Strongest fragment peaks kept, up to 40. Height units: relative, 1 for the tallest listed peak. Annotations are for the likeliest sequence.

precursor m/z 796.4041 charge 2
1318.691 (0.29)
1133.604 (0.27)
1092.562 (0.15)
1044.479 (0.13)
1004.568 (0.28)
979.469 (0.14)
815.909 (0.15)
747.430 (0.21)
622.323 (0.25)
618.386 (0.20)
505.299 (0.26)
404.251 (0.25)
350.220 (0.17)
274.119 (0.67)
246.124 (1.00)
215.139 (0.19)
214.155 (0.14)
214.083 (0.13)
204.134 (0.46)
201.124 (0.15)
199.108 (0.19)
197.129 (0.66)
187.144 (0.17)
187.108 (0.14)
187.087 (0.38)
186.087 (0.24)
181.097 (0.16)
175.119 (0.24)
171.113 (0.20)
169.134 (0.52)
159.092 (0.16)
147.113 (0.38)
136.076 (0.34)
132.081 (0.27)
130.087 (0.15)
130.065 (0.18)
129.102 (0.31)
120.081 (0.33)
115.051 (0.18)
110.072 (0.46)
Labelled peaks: 129.10 -> y1-H2O, 130.09 -> y1-NH3, 147.11 -> y1, 159.09 -> Imm-W, 171.11 -> int(IG), 186.09 -> int(GQ), 187.11 -> y2-NH3, 187.14 -> int(LT-CO), 197.13 -> int(LT-H2O), 201.12 -> int(SL), 204.13 -> y2, 215.14 -> int(LT), 246.12 -> a2, 274.12 -> b2, 404.25 -> y4, 505.30 -> y5, 618.39 -> y6, 747.43 -> y7, 1004.57 -> y10, 1133.60 -> y11, 1318.69 -> y13
Sequence: SWGQEGSLELTSIGK
Est. probability: 99%
Close rivals: none in contention
Modifications: none | Molecular formula: C69H110N18O25 | Error: +2.9 ppm | Protein's organism: Caenorhabditis elegans | Precursor neutral mass: 1590.794 Da | Order taken from the database: S1-W2, G3-Q4, G6-L8, S12-I13

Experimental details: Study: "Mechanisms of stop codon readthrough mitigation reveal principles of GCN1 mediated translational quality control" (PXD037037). Organisms in this study: Caenorhabditis elegans and Homo sapiens. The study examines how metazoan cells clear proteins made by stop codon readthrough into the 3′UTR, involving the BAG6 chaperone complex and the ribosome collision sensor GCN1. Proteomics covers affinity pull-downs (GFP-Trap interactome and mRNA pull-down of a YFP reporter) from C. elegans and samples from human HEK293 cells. Protein cleavage by trypsin. Spectra were recorded on Q Exactive HF using HCD fragmentation.